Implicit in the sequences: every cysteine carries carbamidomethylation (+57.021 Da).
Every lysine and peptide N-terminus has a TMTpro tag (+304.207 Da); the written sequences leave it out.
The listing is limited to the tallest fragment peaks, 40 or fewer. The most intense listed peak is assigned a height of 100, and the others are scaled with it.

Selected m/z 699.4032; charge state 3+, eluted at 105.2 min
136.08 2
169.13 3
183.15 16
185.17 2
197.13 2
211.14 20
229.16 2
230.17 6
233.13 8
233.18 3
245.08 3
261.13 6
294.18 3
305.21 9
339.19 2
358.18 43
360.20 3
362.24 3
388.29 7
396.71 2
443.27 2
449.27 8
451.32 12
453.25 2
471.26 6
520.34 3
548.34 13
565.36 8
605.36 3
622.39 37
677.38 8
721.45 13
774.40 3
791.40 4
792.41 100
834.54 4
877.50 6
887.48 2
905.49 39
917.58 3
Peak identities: 451.32 = y1+, 565.36 = y2+, 622.39 = y3+, 721.45 = y4+, 834.54 = y5+, 362.24 = b1+, 449.27 = b2+, 548.34 = b3+, 677.38 = b4+, 792.41 = b5+, 905.49 = b6+, 605.36 = y3-NH3+, 917.58 = y6-CH4SO+, 774.40 = b5-H2O+, 887.48 = b6-H2O+, 520.34 = a3+, 877.50 = a6+, 183.15 = int. IP-CO, 211.14 = int. IP, 233.13 = int. IM[+15.9949]-CO, 245.08 = int. ED, 261.13 = int. IM[+15.9949], 358.18 = int. PIM[+15.9949], 360.20 = int. M[+15.9949]LV, 471.26 = int. IPIM[+15.9949], 305.21 = cleaved tag
Candidates, best first:
#1 GSVEDIPIM[+15.9949]LVGNK: 99%
PTMs: oxidation on M9; Theoretical neutral mass: 2095.1844 Da; Mass error: +1.6 ppm; Matched intensity: 90%; Organism: Rattus norvegicus; Observed mass: 2095.188 Da

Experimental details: In terms of species, the sample is from Rattus norvegicus. The digestion used trypsin. For these measurements the instrument was Orbitrap Fusion and fragmentation was done by HCD.